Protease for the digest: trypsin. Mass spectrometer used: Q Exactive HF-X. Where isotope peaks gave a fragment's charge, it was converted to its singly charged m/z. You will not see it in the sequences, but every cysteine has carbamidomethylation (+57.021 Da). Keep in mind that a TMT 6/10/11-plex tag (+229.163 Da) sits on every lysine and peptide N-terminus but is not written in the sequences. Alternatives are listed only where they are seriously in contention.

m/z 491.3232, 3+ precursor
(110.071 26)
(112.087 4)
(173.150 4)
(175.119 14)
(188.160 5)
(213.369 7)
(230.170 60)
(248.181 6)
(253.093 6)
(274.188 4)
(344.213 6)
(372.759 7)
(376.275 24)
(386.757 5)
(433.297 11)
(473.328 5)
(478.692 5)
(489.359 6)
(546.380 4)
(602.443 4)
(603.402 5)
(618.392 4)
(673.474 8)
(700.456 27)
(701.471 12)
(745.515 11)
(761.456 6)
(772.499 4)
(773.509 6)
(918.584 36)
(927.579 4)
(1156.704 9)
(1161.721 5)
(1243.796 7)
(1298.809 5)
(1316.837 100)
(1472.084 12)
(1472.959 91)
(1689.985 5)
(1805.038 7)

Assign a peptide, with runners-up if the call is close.
#1 NKAPGLGK (high, 99%)

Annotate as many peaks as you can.
376.275: y1 | 433.297: y2 | 546.380: y3 | 603.402: y4 | 700.456: y5 | 344.213: b1 | 701.471: b2 | 386.757: b3²⁺ | 673.474: a2 | 230.170: cleaved tag

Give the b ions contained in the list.
b1, b2 and b3.

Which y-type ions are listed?
y1, y2, y3, y4 and y5.

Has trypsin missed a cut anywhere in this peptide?
Yes; the enzyme missed 1, after K2.

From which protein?
Dual E2 ubiquitin-conjugating enzyme/E3 ubiquitin-protein ligase BIRC6 (BIRC6, Q9NR09), residues 1127 to 1134.